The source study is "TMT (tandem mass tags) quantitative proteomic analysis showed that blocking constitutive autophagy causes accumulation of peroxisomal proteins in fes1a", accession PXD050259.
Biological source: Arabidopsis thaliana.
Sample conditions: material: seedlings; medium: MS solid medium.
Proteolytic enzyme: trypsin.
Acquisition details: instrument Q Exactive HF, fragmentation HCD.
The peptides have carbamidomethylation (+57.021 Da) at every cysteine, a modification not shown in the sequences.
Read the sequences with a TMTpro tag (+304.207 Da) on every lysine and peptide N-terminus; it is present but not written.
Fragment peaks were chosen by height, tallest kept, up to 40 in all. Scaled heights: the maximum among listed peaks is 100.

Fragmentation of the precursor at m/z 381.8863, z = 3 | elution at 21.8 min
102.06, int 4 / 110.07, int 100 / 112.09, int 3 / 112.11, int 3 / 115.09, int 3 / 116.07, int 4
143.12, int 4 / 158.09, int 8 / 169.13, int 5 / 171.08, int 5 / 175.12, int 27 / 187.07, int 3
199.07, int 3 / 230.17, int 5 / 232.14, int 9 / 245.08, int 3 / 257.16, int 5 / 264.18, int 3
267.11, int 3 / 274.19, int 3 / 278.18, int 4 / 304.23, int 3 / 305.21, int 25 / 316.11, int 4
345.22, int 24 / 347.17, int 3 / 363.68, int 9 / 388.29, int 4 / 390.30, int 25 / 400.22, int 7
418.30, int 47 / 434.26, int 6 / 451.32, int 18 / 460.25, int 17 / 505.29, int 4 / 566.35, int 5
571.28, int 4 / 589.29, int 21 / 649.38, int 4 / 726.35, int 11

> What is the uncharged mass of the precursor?
(m/z − 1.00728) × 3 = 1142.637 Da.

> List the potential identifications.
IHEDAVR
Match probability: 99%

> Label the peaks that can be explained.
m/z 110.07: immonium H
m/z 418.30: b1
m/z 175.12: y1
m/z 305.21: cleaved tag
m/z 390.30: a1
m/z 345.22: y3
m/z 589.29: y5
m/z 460.25: y4
m/z 726.35: y6
m/z 363.68: y6²⁺
m/z 158.09: y1-NH3
m/z 400.22: b4²⁺
m/z 257.16: y2-NH3
m/z 316.11: EDA internal
m/z 278.18: b2²⁺
m/z 102.06: immonium E
m/z 571.28: y5-H2O
m/z 267.11: HE internal
m/z 112.09: immonium R-NH3
m/z 274.19: y2
m/z 187.07: DA internal
m/z 245.08: ED internal